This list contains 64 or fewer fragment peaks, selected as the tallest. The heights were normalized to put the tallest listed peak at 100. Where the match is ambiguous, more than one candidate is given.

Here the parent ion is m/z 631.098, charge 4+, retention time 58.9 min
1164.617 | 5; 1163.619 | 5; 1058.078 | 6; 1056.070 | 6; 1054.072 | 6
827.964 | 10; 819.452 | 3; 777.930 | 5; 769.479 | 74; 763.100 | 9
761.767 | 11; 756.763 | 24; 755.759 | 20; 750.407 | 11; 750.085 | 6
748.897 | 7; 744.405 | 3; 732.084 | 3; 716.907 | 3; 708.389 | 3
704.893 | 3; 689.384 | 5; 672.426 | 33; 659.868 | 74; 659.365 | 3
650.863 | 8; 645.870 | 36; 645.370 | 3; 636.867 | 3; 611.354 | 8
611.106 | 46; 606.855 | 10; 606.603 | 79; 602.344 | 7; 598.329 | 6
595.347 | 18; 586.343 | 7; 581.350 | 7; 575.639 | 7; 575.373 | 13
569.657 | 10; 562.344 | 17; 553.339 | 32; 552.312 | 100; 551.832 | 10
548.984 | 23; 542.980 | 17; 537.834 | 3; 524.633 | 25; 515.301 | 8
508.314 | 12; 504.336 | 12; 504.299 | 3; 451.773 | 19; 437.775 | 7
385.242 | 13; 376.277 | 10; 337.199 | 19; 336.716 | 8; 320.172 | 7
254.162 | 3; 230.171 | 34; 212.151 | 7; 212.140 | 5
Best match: [+229.1629]-GEK[+229.1629]ELSSEPRT[+79.9663]PPAQK[+229.1629]
Posterior probability: 75%
Lower-ranked matches: [+229.1629]-GEK[+229.1629]ELSS[+79.9663]EPRTPPAQK[+229.1629] [20%]
Localization is not certain.
Protein match: Microtubule-associated protein 1A (Map1a, Q9QYR6)
Organism: Mus musculus
Observed mass: 2520.363 Da
Fragment matches (best match):
tag ion 230.171
int PR 254.162
y4++ 336.716
y1 376.277
y5++ 385.242
b4++ 451.773
y2 504.336
b5++ 508.314
b10+++ 524.633
b6++ 551.832
y8-H3PO4++ 553.339
y3 575.373
b7-H2O++ 586.343
b7++ 595.347
p-H3PO4++++ 606.603
p-H3PO4++++ iso1 606.855
b8-H2O++ 650.863
b8++ 659.868
y4 672.426
y11-H3PO4++ 704.893
b9++ 708.389
y5 769.479
b10-NH3++ 777.930
b11-H3PO4++ 827.964

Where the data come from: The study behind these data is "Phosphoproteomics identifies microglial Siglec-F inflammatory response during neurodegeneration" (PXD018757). The sample derives from Mus musculus. Urea lysis, trypsin digestion, TMT 6/10-plex labelling, pTyr IP plus IMAC, pSer/pThr motif IP, high-pH fractionation, Fe-NTA; nanoLC-MS/MS on Q Exactive Plus/HF-X Orbitrap, HCD. Recorded for this sample: method: TMT labelled, phosphopeptide enrichment, LC-MS/MS. Digest: trypsin. The fragmentation method was HCD.